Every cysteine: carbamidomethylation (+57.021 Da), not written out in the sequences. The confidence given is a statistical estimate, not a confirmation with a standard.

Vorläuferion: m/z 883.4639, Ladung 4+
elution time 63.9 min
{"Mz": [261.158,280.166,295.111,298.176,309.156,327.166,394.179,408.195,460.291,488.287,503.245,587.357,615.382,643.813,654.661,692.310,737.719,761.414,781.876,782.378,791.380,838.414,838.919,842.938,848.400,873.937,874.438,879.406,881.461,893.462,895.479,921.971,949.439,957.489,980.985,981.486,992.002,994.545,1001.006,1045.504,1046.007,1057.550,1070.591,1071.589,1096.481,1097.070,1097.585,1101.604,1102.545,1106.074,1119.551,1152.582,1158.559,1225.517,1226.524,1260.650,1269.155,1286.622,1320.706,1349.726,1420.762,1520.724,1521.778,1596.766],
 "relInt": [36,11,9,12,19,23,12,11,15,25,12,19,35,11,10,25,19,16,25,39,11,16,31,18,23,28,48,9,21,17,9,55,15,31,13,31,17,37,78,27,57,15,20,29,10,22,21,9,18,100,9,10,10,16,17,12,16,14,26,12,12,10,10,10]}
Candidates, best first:
1. LFAGVVFM[Oxidation]LPTQPLSAGTYTATFSGARN[Deamidated]GIAINK	90%
Modified residues: oxidation on M8 and deamidation on N28 | Molecular formula: C161H252N40O47S | Theoretical neutral mass: 3529.8279 Da | Error: -0.4 ppm | Matched intensity: 53% | Bonds covered: 16 of 33 | Measured neutral mass: 3529.826 Da | Order not shown by the fragments: L1-F2, A3-V5, F7-M8, P10-Q12, Y19-T20, T22-F23, S24-N28, G29-K34
Fragment matches:
m/z 261.158: b2
m/z 280.166: int. PLS-H2O
m/z 295.111: int. FM[Oxidation]
m/z 298.176: int. PLS
m/z 309.156: int. PTQ-H2O
m/z 327.166: int. PTQ
m/z 394.179: int. VFM[Oxidation]
m/z 408.195: int. FM[Oxidation]L
m/z 460.291: a5
m/z 488.287: b5
m/z 587.357: b6
m/z 615.382: y6
m/z 737.719: y22+++
m/z 842.938: y16++
m/z 881.461: b8
m/z 893.462: y17++
m/z 921.971: y18++
m/z 957.489: y19++
m/z 992.002: y20-H2O++
m/z 994.545: b9
m/z 1001.006: y20++
m/z 1057.550: y21++
m/z 1097.070: y22-H2O++
m/z 1101.604: y11
m/z 1106.074: y22++
m/z 1260.650: y25-NH3++
m/z 1269.155: y25++
m/z 1320.706: b12
m/z 1349.726: y13
m/z 1420.762: y14

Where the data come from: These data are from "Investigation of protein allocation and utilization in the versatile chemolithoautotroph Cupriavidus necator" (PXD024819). Taxon: Cupriavidus necator H16. Recorded for this sample: strain: H16 (DSM 428); genome: GCA_000009285.2; material: whole cells; setting: chemostat steady state; medium: minimal medium, ammonium limitation (fructose carbon source); dilution rate: 0.25 per hour. The protease here was trypsin. Instrument: Q Exactive HF; fragmentation: HCD.